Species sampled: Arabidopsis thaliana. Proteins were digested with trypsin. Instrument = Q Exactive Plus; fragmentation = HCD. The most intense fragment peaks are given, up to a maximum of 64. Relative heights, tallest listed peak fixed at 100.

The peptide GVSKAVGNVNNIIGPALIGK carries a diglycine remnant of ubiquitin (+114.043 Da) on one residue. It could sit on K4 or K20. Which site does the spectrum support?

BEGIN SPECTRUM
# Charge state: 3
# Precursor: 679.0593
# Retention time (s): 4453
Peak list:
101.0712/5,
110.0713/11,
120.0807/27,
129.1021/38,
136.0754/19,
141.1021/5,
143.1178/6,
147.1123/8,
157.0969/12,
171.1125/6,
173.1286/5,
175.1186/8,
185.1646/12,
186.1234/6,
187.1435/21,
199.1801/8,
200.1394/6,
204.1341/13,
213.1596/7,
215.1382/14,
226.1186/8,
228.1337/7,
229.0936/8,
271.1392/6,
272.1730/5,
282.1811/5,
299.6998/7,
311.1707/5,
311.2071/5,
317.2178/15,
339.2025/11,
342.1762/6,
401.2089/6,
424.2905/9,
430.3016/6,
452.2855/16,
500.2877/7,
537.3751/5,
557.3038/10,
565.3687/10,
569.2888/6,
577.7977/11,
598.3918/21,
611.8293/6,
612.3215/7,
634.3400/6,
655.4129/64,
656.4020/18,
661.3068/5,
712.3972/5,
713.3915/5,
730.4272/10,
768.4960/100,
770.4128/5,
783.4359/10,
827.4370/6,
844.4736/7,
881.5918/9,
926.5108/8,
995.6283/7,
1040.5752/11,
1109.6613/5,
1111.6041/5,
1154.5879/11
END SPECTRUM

site: K4 | peptide: GVSK[+114.0429]AVGNVNNIIGPALIGK. y6 at 598.3918, y7 at 655.4129 and y8 at 768.4960 can be matched with the modification on K4, but not with it on K20.

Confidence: high, 99%
What each peak is: {"a2": 129.1021, "AV-CO internal": 143.1178, "y1": 147.1123, "b2": 157.0969, "AV internal": 171.1125, "y2-H2O": 186.1234, "NI-CO internal": 200.1394, "y2": 204.1341, "b3-H2O": 226.1186, "NI internal": 228.1337, "NN internal": 229.0936, "VGN internal": 271.1392, "PAL internal": 282.1811, "y6^2+": 299.6998, "y3": 317.2178, "IGPA internal": 339.2025, "NNI internal": 342.1762, "y4": 430.3016, "PALIG internal": 452.2855, "b5": 557.3038, "b11-NH3^2+": 569.2888, "b11^2+": 577.7977, "y6": 598.3918, "b12^2+": 634.3400, "y7": 655.4129, "b7": 713.3915, "y8": 768.4960, "b8": 827.4370, "b9": 926.5108, "y10": 995.6283, "y11": 1109.6613, "b11": 1154.5879}